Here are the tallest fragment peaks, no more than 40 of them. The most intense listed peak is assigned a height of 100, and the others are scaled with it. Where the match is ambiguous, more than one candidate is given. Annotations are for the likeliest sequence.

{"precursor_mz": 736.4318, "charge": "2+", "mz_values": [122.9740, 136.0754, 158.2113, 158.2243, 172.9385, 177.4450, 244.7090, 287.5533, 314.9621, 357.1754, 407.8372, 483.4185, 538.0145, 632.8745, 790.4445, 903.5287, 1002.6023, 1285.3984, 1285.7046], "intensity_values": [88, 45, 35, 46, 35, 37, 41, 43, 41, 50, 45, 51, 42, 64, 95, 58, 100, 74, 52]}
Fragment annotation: y7 790.4445; y8 903.5287; y9 1002.6023; b4 357.1754
Candidate: IGDAIVLGMITQLK
Posterior probability: 90%
Alternatives: none in contention
Calculated mass: 1470.8480 Da; Bonds covered: 4 of 13; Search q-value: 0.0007; Measured neutral mass: 1470.849 Da; Order taken from the database: I1-A4, G8-K14

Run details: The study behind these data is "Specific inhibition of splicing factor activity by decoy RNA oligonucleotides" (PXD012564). Organism of origin: Homo sapiens. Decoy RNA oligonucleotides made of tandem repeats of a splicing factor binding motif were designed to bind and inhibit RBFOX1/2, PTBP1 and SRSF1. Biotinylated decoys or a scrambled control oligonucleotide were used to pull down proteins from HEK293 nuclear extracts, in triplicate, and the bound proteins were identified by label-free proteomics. The sample: strain: HEK293; material: nuclear extract; extract: biotinylated RNA oligonucleotide pull-down. Protease for the digest: trypsin. Spectra were acquired on Q Exactive. Fragment peaks have been charge-reduced to 1+ wherever their charge could be determined.